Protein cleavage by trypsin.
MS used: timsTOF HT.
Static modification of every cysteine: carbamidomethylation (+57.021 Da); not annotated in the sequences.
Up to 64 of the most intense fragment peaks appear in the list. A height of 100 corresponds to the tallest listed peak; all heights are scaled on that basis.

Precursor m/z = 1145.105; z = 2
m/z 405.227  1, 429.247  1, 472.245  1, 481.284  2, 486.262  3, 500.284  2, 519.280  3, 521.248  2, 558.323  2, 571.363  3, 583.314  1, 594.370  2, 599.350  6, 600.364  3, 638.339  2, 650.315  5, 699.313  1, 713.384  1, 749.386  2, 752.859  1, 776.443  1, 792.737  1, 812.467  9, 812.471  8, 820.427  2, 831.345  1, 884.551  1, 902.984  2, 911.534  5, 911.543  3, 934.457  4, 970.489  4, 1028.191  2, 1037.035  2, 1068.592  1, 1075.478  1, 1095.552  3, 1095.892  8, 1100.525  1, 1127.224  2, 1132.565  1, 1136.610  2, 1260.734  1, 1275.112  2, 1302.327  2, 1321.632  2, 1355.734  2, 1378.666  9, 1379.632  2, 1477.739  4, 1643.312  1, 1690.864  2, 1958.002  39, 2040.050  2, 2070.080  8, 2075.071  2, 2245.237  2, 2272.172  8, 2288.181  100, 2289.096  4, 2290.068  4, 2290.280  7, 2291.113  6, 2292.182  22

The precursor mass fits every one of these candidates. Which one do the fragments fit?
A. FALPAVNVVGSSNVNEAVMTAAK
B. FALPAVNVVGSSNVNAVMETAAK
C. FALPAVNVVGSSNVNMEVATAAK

Final answer: B, FALPAVNVVGSSNVNAVMETAAK. b and y ions matched in the spectrum: 14 for A, 17 for B and 14 for C.

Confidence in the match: 99%
Fragment assignments: {"y20": 1958.00, "b8": 812.47, "y14": 1378.67, "b6": 599.35, "y6": 650.32, "b9": 911.53, "y15": 1477.74, "y20-H2O 2+": 970.49, "y9": 934.46, "a6": 571.36, "y5": 519.28, "y13": 1321.63, "b5": 500.28, "y7": 749.39, "b14": 1355.73, "y8": 820.43, "y17": 1690.86, "b7": 713.38, "b4": 429.25}